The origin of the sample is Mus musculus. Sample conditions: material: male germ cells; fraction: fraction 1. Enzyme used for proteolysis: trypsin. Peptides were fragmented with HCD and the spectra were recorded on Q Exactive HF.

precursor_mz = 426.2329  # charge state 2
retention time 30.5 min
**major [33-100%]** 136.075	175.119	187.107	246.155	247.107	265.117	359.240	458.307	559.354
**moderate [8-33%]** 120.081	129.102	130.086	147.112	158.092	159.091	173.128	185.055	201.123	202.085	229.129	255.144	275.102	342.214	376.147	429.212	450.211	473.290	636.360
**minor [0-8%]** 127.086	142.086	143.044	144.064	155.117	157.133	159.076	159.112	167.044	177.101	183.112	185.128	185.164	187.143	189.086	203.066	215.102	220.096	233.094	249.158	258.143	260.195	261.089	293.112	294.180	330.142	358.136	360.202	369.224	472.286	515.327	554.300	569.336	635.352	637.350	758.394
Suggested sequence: EYTVLAR - very high, 99%
Modifications: none
Chemical formula: C38H62N10O12
Monoisotopic mass: 850.4549 Da
Backbone bonds with an ion: 5 of 6
Protein match: WD repeat-containing protein 90 (Wdr90, Q6ZPG2)
Taxon: Mus musculus
Order not shown by the fragments: E1-Y2
Identified fragments:
- 136.075: imm. Y
- 359.240: y3
- 175.119: y1
- 559.354: y5
- 265.117: a2
- 458.307: y4
- 246.155: y2
- 173.128: internal TV-CO
- 201.123: internal TV
- 229.129: y2-NH3
- 158.092: y1-NH3
- 275.102: b2-H2O
- 342.214: y3-NH3
- 376.147: b3-H2O
- 185.128: internal LA
- 183.112: internal TV-H2O
- 157.133: internal LA-CO
- 293.112: b2